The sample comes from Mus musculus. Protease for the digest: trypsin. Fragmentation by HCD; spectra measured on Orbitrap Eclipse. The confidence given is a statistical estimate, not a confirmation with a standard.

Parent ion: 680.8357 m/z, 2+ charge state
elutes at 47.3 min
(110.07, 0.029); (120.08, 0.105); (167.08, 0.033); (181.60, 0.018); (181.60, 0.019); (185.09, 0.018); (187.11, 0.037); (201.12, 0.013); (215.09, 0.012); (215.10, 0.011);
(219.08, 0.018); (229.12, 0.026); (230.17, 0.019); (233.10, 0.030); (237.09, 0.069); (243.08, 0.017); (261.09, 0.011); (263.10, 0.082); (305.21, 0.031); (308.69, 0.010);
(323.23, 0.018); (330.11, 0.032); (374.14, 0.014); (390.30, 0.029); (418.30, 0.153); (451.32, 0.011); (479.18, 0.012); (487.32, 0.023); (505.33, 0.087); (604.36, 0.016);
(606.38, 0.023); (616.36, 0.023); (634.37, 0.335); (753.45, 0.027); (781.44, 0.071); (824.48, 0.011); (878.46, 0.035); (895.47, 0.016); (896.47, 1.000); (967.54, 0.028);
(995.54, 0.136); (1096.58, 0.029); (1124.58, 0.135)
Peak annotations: 237.09 y2 +MS, 418.30 b1 +(+304.21)-L, 505.33 b2 +S, 634.37 b3 +E, 781.44 b4 +F, 896.47 b5 +D, 995.54 b6 +V, 1124.58 b7 +E, 219.08 y2-H2O, 487.32 b2-H2O, 616.36 b3-H2O, 878.46 b5-H2O, 390.30 a1, 606.38 a3, 753.45 a4, 967.54 a6, 1096.58 a7, 187.11 DV-CO internal, 201.12 VE-CO internal, 215.10 DV internal, 229.12 VE internal, 233.10 EM-CO internal, 243.08 EM-H2O internal, 261.09 EM internal, 263.10 FD internal, 479.18 SEFD internal, 120.08 imm. F, 305.21 whole tag
Peptide call: (+304.21)-LSEFDVEMS [secure, 99%]
Formula: C53[13C]7H94N10[15N]2O21S
Precursor error: +1.2 ppm
Observed mass: 1359.657 Da
Stretches of unproven order: M8-S9